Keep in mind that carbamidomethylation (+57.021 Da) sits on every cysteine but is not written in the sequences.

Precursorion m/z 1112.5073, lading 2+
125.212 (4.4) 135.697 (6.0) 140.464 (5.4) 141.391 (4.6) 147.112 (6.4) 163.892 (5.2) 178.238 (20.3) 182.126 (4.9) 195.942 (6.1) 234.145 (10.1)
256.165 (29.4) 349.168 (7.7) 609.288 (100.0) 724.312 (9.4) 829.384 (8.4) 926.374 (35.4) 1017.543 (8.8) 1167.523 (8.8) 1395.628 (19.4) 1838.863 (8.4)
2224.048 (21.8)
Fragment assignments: 147.11 is y1 | 234.15 is y2 | 349.17 is y3 | 609.29 is y5 | 724.31 is y6 | 926.37 is y8 | 1167.52 is y10 | 1395.63 is y12 | 256.17 is b3 | 829.38 is b9
Proposed sequence: AALMDGGNVDLQLSDDPYDSK
Estimated probability: 90%
Elemental formula: C93H146N24O37S
Calculated mass: 2223.0001 Da
From protein: Ribosomal RNA-processing protein 42 (LOC113496362, A0A7E5VSS3)
Protein positions: 170-190
Precursor neutral mass: 2223.000 Da
Order not shown by the fragments: A1-L3, M4-V9, D10-L11, Q12-L13, S14-D15, P17-Y18

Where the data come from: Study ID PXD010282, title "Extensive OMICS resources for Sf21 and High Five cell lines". The study covers Spodoptera frugiperda and Trichoplusia ni. Experimental condition: strain: High Five; material: cells; extract: tryptic peptides, high pH reversed-phase prefractionated; method: MaxQuant Andromeda peak list, HCD FTMS. Digestion was done with trypsin. Where isotope peaks gave a fragment's charge, it was converted to its singly charged m/z.